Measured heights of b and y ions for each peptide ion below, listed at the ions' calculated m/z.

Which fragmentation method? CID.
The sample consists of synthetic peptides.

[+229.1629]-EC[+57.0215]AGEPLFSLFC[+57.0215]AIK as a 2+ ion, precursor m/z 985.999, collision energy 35
-----
• 331.234 6 [y3]
• 359.213 7 [b1]
• 491.265 12 [y4]
• 519.243 9 [b2]
• 590.281 9 [b3]
• 638.333 8 [y5]
• 647.302 13 [b4]
• 751.417 7 [y6]
• 776.345 100 [b5]
• 806.897 4 [y14^2]
• 838.449 14 [y7]
• 873.397 13 [b6]
• 1133.550 25 [b8]
• 1195.654 27 [y10]
• 1220.582 15 [b9]
• 1324.697 4 [y11]
• 1333.666 17 [b10]
• 1381.718 7 [y12]
• 1452.755 4 [y13]
• 1480.734 13 [b11]
• 1612.786 8 [y14]
• 1640.765 4 [b12]
• 1711.802 9 [b13]
• 1824.886 5 [b14]
-----

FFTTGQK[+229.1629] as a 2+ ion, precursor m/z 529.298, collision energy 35
-----
• 295.144 37 [b2]
• 331.705 6 [y4^2]
• 376.276 86 [y1]
• 382.229 55 [y5^2]
• 396.192 35 [b3]
• 455.763 15 [y6^2]
• 497.239 14 [b4]
• 504.334 56 [y2]
• 554.261 11 [b5]
• 561.356 100 [y3]
• 662.403 73 [y4]
• 682.320 20 [b6]
• 763.451 79 [y5]
-----

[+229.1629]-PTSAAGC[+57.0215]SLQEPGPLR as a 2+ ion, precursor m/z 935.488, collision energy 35
-----
• 385.256 2 [y3]
• 428.271 9 [b2]
• 442.277 2 [y4]
• 515.303 19 [b3]
• 539.330 100 [y5]
• 586.340 25 [b4]
• 657.377 25 [b5]
• 668.373 8 [y6]
• 714.398 11 [b6]
• 796.431 9 [y7]
• 874.429 14 [b7]
• 909.515 8 [y8]
• 961.461 10 [b8]
• 996.547 14 [y9]
• 1074.545 13 [b9]
• 1156.578 9 [y10]
• 1202.604 29 [b10]
• 1213.599 39 [y11]
• 1284.636 31 [y12]
• 1331.646 92 [b11]
• 1355.674 17 [y13]
• 1428.699 1 [b12]
• 1442.706 16 [y14]
• 1485.720 2 [b13]
• 1543.753 6 [y15]
• 1695.857 10 [b15]
-----

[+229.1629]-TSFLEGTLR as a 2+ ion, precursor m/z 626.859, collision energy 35
-----
• 288.203 4 [y2]
• 331.218 12 [b1]
• 418.250 11 [b2]
• 446.272 88 [y4]
• 565.318 20 [b3]
• 575.315 8 [y5]
• 678.402 33 [b4]
• 688.399 10 [y6]
• 807.445 100 [b5]
• 835.467 13 [y7]
• 864.466 18 [b6]
• 922.499 32 [y8]
• 965.514 32 [b7]
• 1078.598 18 [b8]
-----

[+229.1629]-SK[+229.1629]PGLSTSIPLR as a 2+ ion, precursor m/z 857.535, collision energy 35
-----
• 317.202 4 [b1]
• 385.256 15 [y3]
• 498.340 4 [y4]
• 520.809 3 [y10^2]
• 565.353 4 [b7^2]
• 585.372 3 [y5]
• 608.869 33 [b8^2]
• 665.411 27 [b9^2]
• 674.460 54 [b2]
• 686.420 5 [y6]
• 699.438 23 [y11^2]
• 713.937 12 [b10^2]
• 770.479 20 [b11^2]
• 771.513 7 [b3]
• 773.452 11 [y7]
• 828.534 15 [b4]
• 886.536 3 [y8]
• 941.618 10 [b5]
• 943.557 5 [y9]
• 1028.651 6 [b6]
• 1040.610 100 [y10]
• 1129.698 3 [b7]
• 1216.730 14 [b8]
• 1329.814 42 [b9]
• 1397.868 9 [y11]
• 1426.867 1 [b10]
• 1539.951 29 [b11]
-----

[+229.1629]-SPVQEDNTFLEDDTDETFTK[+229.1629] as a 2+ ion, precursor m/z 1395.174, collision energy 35
-----
• 477.323 14 [y2]
• 513.323 12 [b3]
• 624.392 20 [y3]
• 641.382 13 [b4]
• 725.440 25 [y4]
• 770.425 21 [b5]
• 771.872 6 [y11^2]
• 854.482 66 [y5]
• 885.452 100 [b6]
• 952.952 2 [y14^2]
• 969.509 13 [y6]
• 999.494 22 [b7]
• 1070.557 88 [y7]
• 1100.542 20 [b8]
• 1139.016 1 [y17^2]
• 1185.584 84 [y8]
• 1188.550 1 [y18^2]
• 1237.076 9 [y19^2]
• 1247.611 31 [b9]
• 1300.611 49 [y9]
• 1360.695 29 [b10]
• 1429.653 36 [y10]
• 1489.737 25 [b11]
• 1542.737 44 [y11]
• 1604.764 53 [b12]
• 1689.806 29 [y12]
• 1719.791 44 [b13]
• 1790.853 15 [y13]
• 1820.839 3 [b14]
• 1904.896 53 [y14]
• 1935.866 32 [b15]
-----

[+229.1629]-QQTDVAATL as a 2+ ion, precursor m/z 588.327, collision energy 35
-----
• 233.150 39 [y2]
• 304.187 7 [y3]
• 358.229 4 [b1]
• 375.224 11 [y4]
• 474.292 11 [y5]
• 486.287 11 [b2]
• 702.362 7 [b4]
• 801.430 32 [b5]
• 818.425 7 [y8]
• 872.468 29 [b6]
• 943.505 100 [b7]
-----